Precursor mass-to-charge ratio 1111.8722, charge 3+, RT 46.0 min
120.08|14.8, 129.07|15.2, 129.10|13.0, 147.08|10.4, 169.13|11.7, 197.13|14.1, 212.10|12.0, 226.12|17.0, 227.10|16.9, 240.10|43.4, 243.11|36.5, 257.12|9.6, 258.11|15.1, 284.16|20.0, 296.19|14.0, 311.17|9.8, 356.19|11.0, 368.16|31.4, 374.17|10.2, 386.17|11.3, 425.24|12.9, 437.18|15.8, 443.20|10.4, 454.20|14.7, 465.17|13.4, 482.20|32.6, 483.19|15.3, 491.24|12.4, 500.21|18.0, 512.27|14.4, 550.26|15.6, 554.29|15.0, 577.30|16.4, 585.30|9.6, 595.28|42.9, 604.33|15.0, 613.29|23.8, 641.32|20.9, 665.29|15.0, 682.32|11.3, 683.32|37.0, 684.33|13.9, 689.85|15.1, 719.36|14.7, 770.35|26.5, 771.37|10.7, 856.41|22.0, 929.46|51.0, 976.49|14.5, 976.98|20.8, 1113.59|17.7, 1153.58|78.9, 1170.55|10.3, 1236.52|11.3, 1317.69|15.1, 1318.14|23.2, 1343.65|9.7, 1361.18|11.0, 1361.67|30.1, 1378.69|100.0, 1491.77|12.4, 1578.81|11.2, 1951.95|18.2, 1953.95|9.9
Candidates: {"EQQNISPVVEEEPEFSLPQPSLHDLTQDK": "99%"}
Formula: C145H225N37O53
Share of listed intensity explained: 71%
Protein match: Zinc finger C3H1 domain-containing protein (ZFC3H1, O60293)
Taxon: Homo sapiens
Precursor neutral mass: 3332.595 Da
Order not shown by the fragments: E1-Q2, S6-E12, P13-F15, P20-L22, T26-K29
Ions assigned: 1378.69 = y12; 1153.58 = y10; 240.10 = b2-H2O; 595.28 = b5-H2O; 683.32 = int(PVVEEE); 243.11 = int(QN); 482.20 = b4-H2O; 368.16 = b3-H2O; 1361.67 = y12-NH3; 613.29 = b5; 856.41 = y7; 641.32 = y11²⁺; 284.16 = int(SPV); 1951.95 = y17; 500.21 = b4; 226.12 = int(PQ); 227.10 = int(EP); 577.30 = y10²⁺; 550.26 = int(PSLHD); 483.19 = b4-NH3; 689.85 = y12²⁺; 258.11 = b2; 604.33 = y5; 120.08 = immonium F; 719.36 = y6; 976.49 = y17²⁺; 197.13 = int(PV); 296.19 = int(PVV); 129.10 = y1-H2O; 425.24 = int(PVVE); 491.24 = y4; 1491.77 = y13; 169.13 = int(PV-CO); 682.32 = b6-H2O; 386.17 = b3; 1578.81 = y14; 1361.18 = y24²⁺; 356.19 = int(QNI); 374.17 = int(PEF); 257.12 = int(QQ); 585.30 = a5

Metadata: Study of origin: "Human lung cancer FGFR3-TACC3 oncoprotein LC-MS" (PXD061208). Taxonomy: Homo sapiens. Sample conditions: strain: A549; material: cell lysate immunoprecipitate; genotype: FGFR3 overexpression; extract: anti-FLAG immunoprecipitation. Cleaved with trypsin. Note that the data were acquired on Orbitrap Exploris 480 with HCD fragmentation.